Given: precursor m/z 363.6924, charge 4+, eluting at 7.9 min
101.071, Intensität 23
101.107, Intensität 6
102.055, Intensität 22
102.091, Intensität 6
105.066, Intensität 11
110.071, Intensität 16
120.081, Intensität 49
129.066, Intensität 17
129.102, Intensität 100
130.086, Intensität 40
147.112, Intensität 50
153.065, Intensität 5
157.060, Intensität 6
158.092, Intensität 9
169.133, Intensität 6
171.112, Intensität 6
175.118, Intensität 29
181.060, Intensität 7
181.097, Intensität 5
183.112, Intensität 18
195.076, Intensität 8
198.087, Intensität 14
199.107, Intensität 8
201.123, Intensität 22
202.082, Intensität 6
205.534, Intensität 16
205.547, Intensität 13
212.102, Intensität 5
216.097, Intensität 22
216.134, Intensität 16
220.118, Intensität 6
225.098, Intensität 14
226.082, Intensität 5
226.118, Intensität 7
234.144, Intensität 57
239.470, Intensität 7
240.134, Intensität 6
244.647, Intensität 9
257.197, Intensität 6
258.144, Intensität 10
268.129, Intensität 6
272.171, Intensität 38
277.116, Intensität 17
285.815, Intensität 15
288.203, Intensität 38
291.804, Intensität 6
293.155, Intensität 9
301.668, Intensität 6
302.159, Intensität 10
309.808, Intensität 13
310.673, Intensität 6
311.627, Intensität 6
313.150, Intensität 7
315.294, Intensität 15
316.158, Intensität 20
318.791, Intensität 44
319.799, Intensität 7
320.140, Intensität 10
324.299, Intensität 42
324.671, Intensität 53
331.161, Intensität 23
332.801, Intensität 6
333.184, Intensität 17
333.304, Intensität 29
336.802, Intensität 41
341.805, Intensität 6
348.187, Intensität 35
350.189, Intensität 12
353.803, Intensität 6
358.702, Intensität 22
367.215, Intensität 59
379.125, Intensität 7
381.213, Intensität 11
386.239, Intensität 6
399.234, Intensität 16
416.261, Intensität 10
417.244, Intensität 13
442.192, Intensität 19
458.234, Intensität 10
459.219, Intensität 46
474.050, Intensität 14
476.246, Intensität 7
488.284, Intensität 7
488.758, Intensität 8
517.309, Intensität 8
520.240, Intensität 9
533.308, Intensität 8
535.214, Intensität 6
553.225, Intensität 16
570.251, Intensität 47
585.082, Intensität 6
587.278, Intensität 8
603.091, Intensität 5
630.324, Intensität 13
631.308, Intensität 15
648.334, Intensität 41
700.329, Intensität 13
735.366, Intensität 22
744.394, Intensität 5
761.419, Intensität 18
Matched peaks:
Q immonium: 101.071
a1: 101.107
E immonium: 102.055
F immonium: 120.081
b2++: 129.102
y1-NH3: 130.086
y1: 147.112
y2-H2O: 216.134
y2: 234.144
b2: 257.197
b5-NH3++: 316.158
b5++: 324.671
y3-NH3: 331.161
y3: 348.187
b6++: 381.213
b3: 386.239
y4-H2O: 458.234
y4-NH3: 459.219
y4: 476.246
b8++: 488.758
int. KEFD: 520.240
b4: 533.308
y5-NH3: 587.278
b5-H2O: 630.324
b5-NH3: 631.308
b5: 648.334
b6-NH3: 744.394
b6: 761.419
Peptide: KKEFDISQQNSK (firm)
Formula: C62H102N18O22
Calculated monoisotopic mass: 1450.7416 Da
Mass error: -0.8 ppm
Matched intensity: 41%
Bond coverage: 9 of 11
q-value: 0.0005
From protein: Myosin-6 (Myh6, Q02566)
Residues: 1084-1095

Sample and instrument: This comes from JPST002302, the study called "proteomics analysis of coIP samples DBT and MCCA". The sample comes from Mus musculus. Recorded for this sample: treatment: IgG control pull-down. Proteins were proteolysed with trypsin. Spectra were recorded on Q Exactive using HCD fragmentation.